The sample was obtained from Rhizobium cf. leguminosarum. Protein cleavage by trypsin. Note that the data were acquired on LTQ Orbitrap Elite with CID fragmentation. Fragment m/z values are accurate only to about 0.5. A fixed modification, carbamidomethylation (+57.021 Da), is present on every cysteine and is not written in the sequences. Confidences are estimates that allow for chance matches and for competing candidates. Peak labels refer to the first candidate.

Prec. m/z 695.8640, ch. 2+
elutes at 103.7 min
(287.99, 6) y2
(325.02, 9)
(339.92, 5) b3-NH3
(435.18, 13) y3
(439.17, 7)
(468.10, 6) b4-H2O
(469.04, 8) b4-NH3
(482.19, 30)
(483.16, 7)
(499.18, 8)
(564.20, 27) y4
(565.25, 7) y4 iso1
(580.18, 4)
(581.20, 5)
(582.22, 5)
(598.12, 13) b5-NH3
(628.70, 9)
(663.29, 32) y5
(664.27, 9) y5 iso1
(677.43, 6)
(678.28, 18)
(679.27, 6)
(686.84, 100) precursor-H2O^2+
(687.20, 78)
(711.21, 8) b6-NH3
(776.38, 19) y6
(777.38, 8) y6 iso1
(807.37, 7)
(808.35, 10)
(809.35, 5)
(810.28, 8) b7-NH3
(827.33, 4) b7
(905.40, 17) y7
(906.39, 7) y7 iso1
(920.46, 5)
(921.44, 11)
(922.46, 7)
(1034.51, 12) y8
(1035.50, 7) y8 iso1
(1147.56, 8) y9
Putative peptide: QDLEEIVEFLR
Confidence: near certain
Could also be: none
Modifications: none; Elemental formula: C62H99N15O21; Calculated monoisotopic mass: 1389.7140 Da; Share of listed intensity explained: 58%; Cleavages seen: 8 of 10; Observed mass: 1389.713 Da; Residues whose order the peaks leave open: Q1-D2, L10-R11